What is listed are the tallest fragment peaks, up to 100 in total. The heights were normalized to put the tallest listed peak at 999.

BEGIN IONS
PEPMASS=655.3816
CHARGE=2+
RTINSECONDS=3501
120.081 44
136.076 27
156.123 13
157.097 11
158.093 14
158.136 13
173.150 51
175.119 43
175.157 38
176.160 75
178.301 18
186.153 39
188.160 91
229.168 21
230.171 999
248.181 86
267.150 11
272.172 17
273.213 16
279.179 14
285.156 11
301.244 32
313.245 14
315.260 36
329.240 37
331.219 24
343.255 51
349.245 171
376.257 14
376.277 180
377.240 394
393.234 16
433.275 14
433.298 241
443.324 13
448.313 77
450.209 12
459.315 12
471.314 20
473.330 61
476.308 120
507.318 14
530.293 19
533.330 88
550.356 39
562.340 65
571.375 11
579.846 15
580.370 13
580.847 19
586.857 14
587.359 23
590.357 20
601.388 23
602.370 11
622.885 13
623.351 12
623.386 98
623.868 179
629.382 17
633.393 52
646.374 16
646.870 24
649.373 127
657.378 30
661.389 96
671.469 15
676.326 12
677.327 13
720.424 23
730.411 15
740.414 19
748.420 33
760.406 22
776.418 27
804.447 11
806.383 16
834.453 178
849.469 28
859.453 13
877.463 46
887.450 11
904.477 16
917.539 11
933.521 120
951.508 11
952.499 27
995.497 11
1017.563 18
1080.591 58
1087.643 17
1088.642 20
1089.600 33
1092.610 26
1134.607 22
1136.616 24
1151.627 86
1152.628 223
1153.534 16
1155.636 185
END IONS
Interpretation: (tmt)-FVGQSEGK(tmt) (prob. 99%)
Elemental formula: C53[13C]8H98N12[15N]2O17; Theoretical neutral mass: 1308.7443 Da; Mass error: +3.3 ppm; Backbone bonds with an ion: 7 of 7; Source protein: SAFB-like transcription modulator (Sltm, Q8CH25); Taxon: Mus musculus; Measured neutral mass: 1308.749 Da; Residues whose order the peaks leave open: none
Peak annotations:
imm(F) 120.081
whole tag 230.171
int(VGQ) 285.156
a1 349.245
y1 376.277
b1 377.240
y2 433.298
a2 448.313
b2 476.308
b3 533.330
y3 562.340
a4 633.393
parent-H2O²⁺ 646.374
parent-NH3²⁺ 646.870
y4 649.373
b4 661.389
a5 720.424
b5-H2O 730.411
b5 748.420
y5-NH3 760.406
y6 834.453
a6 849.469
b6-H2O 859.453
b6 877.463
y7 933.521

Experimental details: The sample is from Mus musculus. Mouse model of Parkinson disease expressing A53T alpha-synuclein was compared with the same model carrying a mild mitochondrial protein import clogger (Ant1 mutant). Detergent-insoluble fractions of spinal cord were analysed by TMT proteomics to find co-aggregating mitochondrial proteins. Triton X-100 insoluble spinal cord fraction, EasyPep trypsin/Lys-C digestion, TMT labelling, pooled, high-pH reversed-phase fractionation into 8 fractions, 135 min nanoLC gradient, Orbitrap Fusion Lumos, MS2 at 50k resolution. Sample details: material: spinal cord, Triton X-100 insoluble fraction; extract: 0.5% Triton X-100 insoluble fraction. Protease for the digest: trypsin. Acquisition instrument: Orbitrap Fusion Lumos.